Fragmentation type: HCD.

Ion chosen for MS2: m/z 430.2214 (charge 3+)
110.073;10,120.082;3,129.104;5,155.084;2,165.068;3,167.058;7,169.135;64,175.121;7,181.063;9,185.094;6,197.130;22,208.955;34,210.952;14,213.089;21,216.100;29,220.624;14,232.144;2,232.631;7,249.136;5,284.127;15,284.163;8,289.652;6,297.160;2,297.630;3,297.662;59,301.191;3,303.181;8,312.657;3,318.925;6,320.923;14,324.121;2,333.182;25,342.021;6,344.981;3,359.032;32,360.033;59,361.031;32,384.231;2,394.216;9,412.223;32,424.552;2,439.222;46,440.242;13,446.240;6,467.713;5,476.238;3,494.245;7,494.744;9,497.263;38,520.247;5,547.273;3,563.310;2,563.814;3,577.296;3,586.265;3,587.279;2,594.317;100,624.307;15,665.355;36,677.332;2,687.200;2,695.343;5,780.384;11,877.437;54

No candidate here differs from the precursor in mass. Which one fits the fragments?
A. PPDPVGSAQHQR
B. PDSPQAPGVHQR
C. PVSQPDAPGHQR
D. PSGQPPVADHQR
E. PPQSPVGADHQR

Answer: C

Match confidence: confident, 99%
Ions assigned: 110.07 = H immonium | 155.08 = PG internal | 169.14 = a2 | 175.12 = y1 | 185.09 = PD-28 internal | 197.13 = b2 | 213.09 = PD internal | 216.10 = SQ internal | 220.62 = y3^2 | 249.14 = y4^2 | 284.13 = PDA internal | 284.16 = b3 | 297.66 = y5^2 | 303.18 = y2 | 333.18 = y6^2 | 384.23 = a4 | 394.22 = b4-18 | 412.22 = b4 | 424.55 = precursor-17^3 | 439.22 = y8^2 | 440.24 = y3 | 494.25 = y9-18^2 | 494.74 = y9-17^2 | 497.26 = y4 | 577.30 = y5-17 | 594.32 = y5 | 624.31 = b6 | 665.36 = y6 | 677.33 = b7-18 | 695.34 = b7 | 780.38 = y7 | 877.44 = y8